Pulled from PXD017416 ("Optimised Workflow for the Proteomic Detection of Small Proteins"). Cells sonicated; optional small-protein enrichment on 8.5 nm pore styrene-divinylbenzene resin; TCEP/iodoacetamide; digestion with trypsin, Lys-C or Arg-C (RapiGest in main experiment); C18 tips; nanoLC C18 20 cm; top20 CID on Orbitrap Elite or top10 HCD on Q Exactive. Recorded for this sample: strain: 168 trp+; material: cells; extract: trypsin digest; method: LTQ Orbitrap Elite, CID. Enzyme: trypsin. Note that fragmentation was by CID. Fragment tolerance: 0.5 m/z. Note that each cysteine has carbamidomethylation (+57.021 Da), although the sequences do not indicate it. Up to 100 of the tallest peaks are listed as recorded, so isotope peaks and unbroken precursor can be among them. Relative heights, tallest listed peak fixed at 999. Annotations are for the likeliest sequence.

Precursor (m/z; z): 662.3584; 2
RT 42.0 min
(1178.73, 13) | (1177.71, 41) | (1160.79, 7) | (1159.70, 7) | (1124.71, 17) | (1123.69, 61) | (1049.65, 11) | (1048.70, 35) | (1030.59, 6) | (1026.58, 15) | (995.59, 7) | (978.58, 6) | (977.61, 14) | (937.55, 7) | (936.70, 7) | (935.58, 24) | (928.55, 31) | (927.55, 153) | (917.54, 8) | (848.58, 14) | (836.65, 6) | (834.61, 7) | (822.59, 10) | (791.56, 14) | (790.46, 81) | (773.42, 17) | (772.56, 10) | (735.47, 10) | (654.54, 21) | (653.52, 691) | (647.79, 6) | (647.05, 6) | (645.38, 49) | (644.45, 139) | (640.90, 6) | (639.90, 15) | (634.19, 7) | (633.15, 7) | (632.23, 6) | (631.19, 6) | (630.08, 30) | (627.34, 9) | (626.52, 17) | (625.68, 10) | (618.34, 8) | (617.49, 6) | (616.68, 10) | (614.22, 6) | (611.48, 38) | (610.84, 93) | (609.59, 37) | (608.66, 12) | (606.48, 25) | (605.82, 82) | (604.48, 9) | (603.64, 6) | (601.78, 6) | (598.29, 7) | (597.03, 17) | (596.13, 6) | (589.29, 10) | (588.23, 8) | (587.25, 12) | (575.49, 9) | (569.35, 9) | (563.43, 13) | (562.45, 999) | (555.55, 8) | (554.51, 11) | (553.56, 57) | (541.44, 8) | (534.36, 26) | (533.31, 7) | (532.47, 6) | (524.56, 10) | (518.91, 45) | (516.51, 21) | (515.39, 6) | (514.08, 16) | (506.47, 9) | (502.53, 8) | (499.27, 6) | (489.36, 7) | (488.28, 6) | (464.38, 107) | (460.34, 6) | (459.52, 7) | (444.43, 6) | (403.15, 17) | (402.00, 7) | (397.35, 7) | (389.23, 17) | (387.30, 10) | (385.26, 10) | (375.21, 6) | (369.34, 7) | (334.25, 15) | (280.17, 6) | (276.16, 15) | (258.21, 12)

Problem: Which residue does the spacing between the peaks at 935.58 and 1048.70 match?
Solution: Between the peaks lies a gap of 113.12, matching leucine or isoleucine (L/I), for which the residue mass is 113.08.

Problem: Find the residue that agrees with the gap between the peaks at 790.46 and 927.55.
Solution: They sit 137.09 apart, and that matches histidine (H) (residue mass 137.06).

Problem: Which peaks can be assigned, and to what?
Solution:
mz,ion
790.46,y6
927.55,y7 +H
464.38,y7++
1123.69,y9 +PV
562.45,y9++
605.82,y10++ +S
534.36,b5
935.58,b8 +QCL
1048.70,b9 +L
1177.71,b10 +E
553.56,y9-H2O++
644.45,b6-H2O or y5-H2O
653.52,precursor-H2O++
791.56,y6 iso1
928.55,y7 iso1
936.70,b8 iso1
1049.65,b9 iso1
1124.71,y9 iso1
1178.73,b10 iso1

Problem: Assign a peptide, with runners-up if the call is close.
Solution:
  LSPVHQCLLEK: 0.99

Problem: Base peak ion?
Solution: You are looking at y9++ at m/z 562.45, which corresponds to the last 9 residues (PVHQCLLEK), charge 2+.

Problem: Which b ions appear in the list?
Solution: b5, b8, b9 and b10.